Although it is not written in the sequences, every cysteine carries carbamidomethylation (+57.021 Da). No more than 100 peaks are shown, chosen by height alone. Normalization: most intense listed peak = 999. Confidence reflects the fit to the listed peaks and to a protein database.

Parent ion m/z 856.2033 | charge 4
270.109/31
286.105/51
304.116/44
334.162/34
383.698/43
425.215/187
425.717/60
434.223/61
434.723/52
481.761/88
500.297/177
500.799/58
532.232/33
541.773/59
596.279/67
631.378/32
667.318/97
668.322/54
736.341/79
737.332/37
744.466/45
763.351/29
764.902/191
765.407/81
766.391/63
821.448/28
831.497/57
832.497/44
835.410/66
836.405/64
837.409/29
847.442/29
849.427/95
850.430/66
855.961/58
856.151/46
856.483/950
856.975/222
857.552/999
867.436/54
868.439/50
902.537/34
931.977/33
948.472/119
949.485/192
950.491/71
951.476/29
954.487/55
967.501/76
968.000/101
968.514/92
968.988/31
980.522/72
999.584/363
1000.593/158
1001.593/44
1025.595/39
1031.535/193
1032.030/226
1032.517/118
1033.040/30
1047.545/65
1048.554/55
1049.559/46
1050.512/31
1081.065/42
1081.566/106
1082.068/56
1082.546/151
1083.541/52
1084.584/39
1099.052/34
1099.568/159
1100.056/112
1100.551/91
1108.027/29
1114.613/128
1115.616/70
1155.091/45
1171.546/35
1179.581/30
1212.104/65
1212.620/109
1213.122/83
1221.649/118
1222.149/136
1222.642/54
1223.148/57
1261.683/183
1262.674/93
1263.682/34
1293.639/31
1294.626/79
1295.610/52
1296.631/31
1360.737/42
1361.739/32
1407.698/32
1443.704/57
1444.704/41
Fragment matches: 334.162 b8++, 383.698 b9++, 425.215 b10-H2O++, 425.717 b10-H2O++ iso1, 434.223 b10++, 434.723 b10++ iso1, 481.761 b11-H2O++, 500.297 y9++, 500.799 y9++ iso1, 596.279 b7, 631.378 y5, 667.318 b8, 668.322 b8 iso1, 744.466 y6, 766.391 b9, 831.497 y7, 832.497 y7 iso1, 849.427 b10-H2O, 850.430 b10-H2O iso1, 867.436 b10, 868.439 b10 iso1, 902.537 y8, 931.977 b19++, 967.501 b20++, 968.000 b20++ iso1, 980.522 b11, 999.584 y9, 1000.593 y9 iso1, 1001.593 y9 iso2, 1031.535 b21++, 1032.030 b21++ iso1, 1081.065 b22++, 1081.566 b22++ iso1, 1082.068 b22++ iso2, 1099.568 y20++, 1114.613 y10, 1115.616 y10 iso1, 1212.104 b24++, 1221.649 y22++, 1222.149 y22++ iso1, 1222.642 y22++ iso2, 1223.148 y22++ iso3, 1261.683 y11, 1360.737 y12, 1361.739 y12 iso1
Call: HGTTAGAAVTLPFERPANAAQVFDPASLELTLR, 99%
Mods: none; Chemical formula: C152H241N43O47; Error: +1.5 ppm; Explained intensity: 43%

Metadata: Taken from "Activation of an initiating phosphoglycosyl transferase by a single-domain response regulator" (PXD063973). Biological source: Myxococcus xanthus DK 1622. The sample: strain: DK1622 background; material: cells. The proteins were cleaved with trypsin. Acquisition details: instrument Orbitrap Exploris 480, fragmentation HCD.